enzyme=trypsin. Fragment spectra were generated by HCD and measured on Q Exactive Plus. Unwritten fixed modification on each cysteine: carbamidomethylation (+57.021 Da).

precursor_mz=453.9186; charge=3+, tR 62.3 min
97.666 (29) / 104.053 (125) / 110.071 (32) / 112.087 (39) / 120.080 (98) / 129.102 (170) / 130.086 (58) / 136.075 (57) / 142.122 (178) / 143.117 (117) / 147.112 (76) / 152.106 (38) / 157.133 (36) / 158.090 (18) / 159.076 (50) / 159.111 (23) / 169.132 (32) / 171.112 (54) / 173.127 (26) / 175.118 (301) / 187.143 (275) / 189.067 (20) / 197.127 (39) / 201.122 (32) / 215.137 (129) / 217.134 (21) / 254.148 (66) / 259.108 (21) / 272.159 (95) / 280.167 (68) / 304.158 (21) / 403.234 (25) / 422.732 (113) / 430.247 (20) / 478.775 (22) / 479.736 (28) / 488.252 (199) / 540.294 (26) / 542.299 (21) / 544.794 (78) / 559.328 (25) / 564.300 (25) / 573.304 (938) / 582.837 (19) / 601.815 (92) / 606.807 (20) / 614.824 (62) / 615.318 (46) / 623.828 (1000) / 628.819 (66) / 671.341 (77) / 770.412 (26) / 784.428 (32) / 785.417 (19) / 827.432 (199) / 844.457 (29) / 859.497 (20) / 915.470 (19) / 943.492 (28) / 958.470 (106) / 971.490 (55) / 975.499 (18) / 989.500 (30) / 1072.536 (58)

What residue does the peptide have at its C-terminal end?
Arginine, R.

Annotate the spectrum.
175.118 y1 +R
304.158 y2 +E
559.328 y4 +RV
280.167 y4^2+
844.457 y7 +GVE
422.732 y7^2+
975.499 y8 +M
488.252 y8^2+
544.794 y9^2+ +L
623.828 y11^2+ +TG
215.137 b2 +IT
272.159 b3 +G
573.304 b6 +LMG
158.090 y1-NH3
542.299 y4-NH3
671.341 y5-NH3
770.412 y6-NH3
827.432 y7-NH3
958.470 y8-NH3
479.736 y8-NH3^2+
564.300 y10-H2O^2+
614.824 y11-H2O^2+
615.318 y11-NH3^2+
197.127 b2-H2O
254.148 b3-H2O
187.143 a2
143.117 int(GL-CO)
159.076 int(TG)
171.112 int(GL)
189.067 int(MG)
104.053 imm(M)
112.087 imm(R-NH3)

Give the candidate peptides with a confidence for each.
ITGLMGVERVER (confidence 0.99)

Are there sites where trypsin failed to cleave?
The missed-cleavage count is 1, with no cut after R9.